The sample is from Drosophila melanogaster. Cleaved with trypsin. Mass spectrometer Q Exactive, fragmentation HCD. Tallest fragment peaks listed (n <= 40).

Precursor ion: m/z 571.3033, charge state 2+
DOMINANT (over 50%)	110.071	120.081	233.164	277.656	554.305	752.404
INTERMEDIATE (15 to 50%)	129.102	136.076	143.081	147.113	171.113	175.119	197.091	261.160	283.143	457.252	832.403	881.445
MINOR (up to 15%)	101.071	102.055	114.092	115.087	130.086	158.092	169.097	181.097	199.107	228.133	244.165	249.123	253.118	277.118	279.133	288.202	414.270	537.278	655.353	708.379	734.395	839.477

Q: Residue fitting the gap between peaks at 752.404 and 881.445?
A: With a residue mass of 129.043, glutamate (E) matches the gap of 129.041.

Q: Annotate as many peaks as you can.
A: 175.12 y1 +R, 457.25 y4 +PNA, 554.31 y5 +P, 277.66 y5^2, 655.35 y6 +T, 752.40 y7 +P, 881.45 y8 +E, 261.16 b2 +IF, 158.09 y1-17, 537.28 y5-17, 734.40 y7-18, 233.16 a2, 171.11 internal PT-28, 181.10 internal PT-18, 199.11 internal PT, 249.12 internal FE-28, 277.12 internal FE, 102.06 imm E, 120.08 imm F

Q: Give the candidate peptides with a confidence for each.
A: IFEPTPPNAR
Confidence: 99%
Other contenders: none in contention

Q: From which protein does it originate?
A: RNA helicase (l(2)37Cb, Q9VIZ3), residues 512 to 521.

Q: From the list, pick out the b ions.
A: b2.